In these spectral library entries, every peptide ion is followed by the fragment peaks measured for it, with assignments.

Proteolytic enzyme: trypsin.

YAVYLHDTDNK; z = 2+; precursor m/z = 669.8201
129.102	45	y1-H2O
135.303	14	?
136.076	81	Imm-Y
147.112	14	y1
207.113	68	a2
215.445	97	?
215.457	30	?
235.107	100	b2
239.093	14	?
261.156	42	y2
303.350	22	?
334.175	24	b3
357.067	15	?
359.028	58	?
361.026	75	?
431.086	18	?
477.229	44	y4
729.313	83	y6
842.398	47	y7
1005.460	67	y8
1078.483	13	b9
1104.522	20	y9
Est. probability: 99%